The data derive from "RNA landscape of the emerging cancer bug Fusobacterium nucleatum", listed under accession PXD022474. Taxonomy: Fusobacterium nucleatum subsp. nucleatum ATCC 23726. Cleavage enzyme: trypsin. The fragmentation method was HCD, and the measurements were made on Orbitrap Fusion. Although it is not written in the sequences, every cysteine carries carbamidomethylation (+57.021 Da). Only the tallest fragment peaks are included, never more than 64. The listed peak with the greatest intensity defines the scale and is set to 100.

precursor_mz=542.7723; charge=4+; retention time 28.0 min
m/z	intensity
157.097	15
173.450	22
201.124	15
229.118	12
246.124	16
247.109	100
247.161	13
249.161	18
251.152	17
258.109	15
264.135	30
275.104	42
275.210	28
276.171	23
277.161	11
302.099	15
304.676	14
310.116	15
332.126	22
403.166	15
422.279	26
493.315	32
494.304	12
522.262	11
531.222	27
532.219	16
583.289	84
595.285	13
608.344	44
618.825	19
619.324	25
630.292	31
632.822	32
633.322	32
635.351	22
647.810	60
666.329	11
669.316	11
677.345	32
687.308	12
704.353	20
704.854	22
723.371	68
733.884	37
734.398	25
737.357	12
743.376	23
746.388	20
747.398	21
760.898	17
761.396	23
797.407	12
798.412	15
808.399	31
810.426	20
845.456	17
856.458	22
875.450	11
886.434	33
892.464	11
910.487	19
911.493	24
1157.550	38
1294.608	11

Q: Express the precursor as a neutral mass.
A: First m/z − 1.00728, then × 4: 2167.060 Da.

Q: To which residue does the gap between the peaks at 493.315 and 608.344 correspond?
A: With a residue mass of 115.027, aspartate (D) matches the gap of 115.029.

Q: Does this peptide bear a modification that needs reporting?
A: No, none.

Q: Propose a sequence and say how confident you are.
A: QYGAEVILHGDVYDDAFKK
Confidence: secure, 99%
Lower-ranked matches: none in contention

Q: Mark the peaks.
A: 275.210 is y2 | 422.279 is y3 | 493.315 is y4 | 247.161 is y4++ | 608.344 is y5 | 304.676 is y5++ | 723.371 is y6 | 886.434 is y7 | 1157.550 is y10 | 1294.608 is y11 | 647.810 is y11++ | 704.353 is y12++ | 760.898 is y13++ | 810.426 is y14++ | 761.396 is b7 | 275.104 is b2-NH3 | 332.126 is b3-NH3 | 403.166 is b4-NH3 | 531.222 is b5-H2O | 630.292 is b6-H2O | 743.376 is b7-H2O | 856.458 is b8-H2O | 583.289 is b11-H2O++ | 632.822 is b12-H2O++ | 633.322 is b12-NH3++ | 264.135 is a2 | 201.124 is int. EV-CO | 229.118 is int. EV | 251.152 is int. LH | 258.109 is int. GAE | 276.171 is int. FK | 302.099 is int. DDA | 310.116 is int. HGD | 704.854 is y12++ M+1

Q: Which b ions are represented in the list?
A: b7.

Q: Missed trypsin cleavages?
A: Total missed: 1 (after K18).

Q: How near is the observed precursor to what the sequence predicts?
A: The m/z should be 542.7719 in theory, so the error is +0.7 ppm.

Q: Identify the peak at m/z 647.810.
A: m/z 647.810 is y11++: the last 11 residues (HGDVYDDAFKK), charge 2+.